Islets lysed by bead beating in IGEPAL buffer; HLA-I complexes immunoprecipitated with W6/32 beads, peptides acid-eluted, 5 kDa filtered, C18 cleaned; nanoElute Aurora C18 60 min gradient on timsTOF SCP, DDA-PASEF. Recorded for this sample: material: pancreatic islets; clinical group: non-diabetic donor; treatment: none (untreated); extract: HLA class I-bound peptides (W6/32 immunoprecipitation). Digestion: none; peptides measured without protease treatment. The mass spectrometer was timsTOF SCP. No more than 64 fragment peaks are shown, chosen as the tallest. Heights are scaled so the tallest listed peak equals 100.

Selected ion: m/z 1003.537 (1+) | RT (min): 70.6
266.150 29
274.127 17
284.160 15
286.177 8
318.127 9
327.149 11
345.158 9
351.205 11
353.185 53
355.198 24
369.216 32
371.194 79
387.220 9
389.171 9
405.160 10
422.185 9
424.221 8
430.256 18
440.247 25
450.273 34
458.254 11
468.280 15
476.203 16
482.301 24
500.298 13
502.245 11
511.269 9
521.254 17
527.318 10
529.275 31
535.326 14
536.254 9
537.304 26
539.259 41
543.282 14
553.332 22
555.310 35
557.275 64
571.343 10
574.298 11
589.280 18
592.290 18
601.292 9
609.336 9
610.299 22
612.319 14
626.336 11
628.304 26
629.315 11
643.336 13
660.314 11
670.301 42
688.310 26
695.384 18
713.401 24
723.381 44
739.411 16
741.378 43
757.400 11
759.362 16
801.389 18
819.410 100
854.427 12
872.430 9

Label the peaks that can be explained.
536.254 y4, 819.410 y7, 369.216 b4, 468.280 b5, 555.310 b6, 741.378 b7, 872.430 b8, 801.389 y7-H2O, 351.205 b4-H2O, 450.273 b5-H2O, 537.304 b6-H2O, 723.381 b7-H2O, 854.427 b8-H2O, 527.318 a6, 713.401 a7, 266.150 internal PSV-H2O, 284.160 internal PSV, 371.194 internal PSVS, 405.160 internal SWM, 557.275 internal PSVSW, 688.310 internal PSVSWM

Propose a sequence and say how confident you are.
ALPSVSWML
Confidence in the match: almost certain, 99%

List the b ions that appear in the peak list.
b4, b5, b6, b7 and b8.

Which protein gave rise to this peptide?
Regenerating islet-derived protein 3-alpha (REG3A, Q06141), residues 6 to 14 (not unique: other genes encoding it, 1).